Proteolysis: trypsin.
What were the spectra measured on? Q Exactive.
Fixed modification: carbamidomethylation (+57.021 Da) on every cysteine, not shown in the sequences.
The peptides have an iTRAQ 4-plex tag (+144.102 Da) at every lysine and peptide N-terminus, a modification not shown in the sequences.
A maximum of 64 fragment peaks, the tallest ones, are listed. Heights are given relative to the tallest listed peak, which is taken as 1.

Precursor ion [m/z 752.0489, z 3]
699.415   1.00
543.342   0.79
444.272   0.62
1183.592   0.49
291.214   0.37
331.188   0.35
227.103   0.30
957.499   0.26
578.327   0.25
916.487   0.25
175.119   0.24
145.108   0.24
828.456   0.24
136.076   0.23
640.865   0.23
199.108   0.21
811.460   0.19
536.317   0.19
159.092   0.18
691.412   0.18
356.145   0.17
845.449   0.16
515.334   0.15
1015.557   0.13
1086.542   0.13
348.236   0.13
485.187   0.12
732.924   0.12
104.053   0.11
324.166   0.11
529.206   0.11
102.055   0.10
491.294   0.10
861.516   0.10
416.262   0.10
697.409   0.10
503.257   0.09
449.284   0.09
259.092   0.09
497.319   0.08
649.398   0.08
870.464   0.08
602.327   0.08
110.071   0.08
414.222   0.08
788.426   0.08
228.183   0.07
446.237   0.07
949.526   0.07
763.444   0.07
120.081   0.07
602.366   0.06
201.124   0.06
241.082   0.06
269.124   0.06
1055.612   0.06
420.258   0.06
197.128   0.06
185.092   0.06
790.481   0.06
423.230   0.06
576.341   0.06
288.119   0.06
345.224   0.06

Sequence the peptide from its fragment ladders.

A neutral mass of 2253.125 Da follows from the precursor at m/z 752.0489 with charge 3+.

y ions, from the C-terminus, starting at water plus a proton (19.018):
y1 175.119: +156.101 = R
y3 345.224: +170.105 = maybe A + V, or G + L/I; order not shown
y4 416.262: +71.038 = A
y5 515.334: +99.072 = V
y6 602.366: +87.032 = S
y7 699.415: +97.049 = P
y8 828.456: +129.041 = E
y9 957.499: +129.043 = E
y10 1086.542: +129.043 = E
y11 1183.592: +97.050 = P
Interval from the last y ion to the full peptide (MH+): 1070.54 = a gap that this step does not resolve

b series, read from the N-terminus, beginning at a proton (1.007):
b1 331.188: +330.181 = W with the terminal +144.10
b2 444.272: +113.084 = L/I
b3 543.342: +99.070 = V
b5 697.409: +154.067 = maybe G + P; order not shown
b ion 811.460: +114.051 = a gap consistent with N, or G + G

Between the cleavages of b 811.460 and y 1183.592, by the precursor mass: 260.09 = maybe E + M; order not shown

Reading, N- to C-terminus: WLV{154.067}{114.051}{260.09}PEEEPSVA{170.105}R (unresolved stretches are given as masses). Any L could be I.

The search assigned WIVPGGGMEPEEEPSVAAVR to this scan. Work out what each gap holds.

154.067 Da is PG, whose residues add up to 154.074.
114.051 Da is GG, whose residues add up to 114.043.
260.09 Da is ME, whose residues add up to 260.083.
170.105 Da is AV, whose residues add up to 170.106.
Total: 2253.122 Da calculated, 2253.125 Da from the precursor.

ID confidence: very high
Annotated peaks: imm. E at 102.055, imm. M at 104.053, cleaved tag at 145.108, imm. W at 159.092, y1 at 175.119, internal-PS at 185.092, internal-VP at 197.128, internal-EP-CO at 199.108, internal-EP at 227.103, internal-EE-H2O at 241.082, internal-EE at 259.092, internal-PGGG at 269.124, b1 at 331.188, y3 at 345.224, internal-EPE at 356.145, y4 at 416.262, b2 at 444.272, internal-EPEE at 485.187, y5 at 515.334, internal-PGGGME at 529.206, b3 at 543.342, y6 at 602.366, b5 at 697.409, y7 at 699.415, b7 at 811.460, y8 at 828.456, y9 at 957.499, y10 at 1086.542, y11 at 1183.592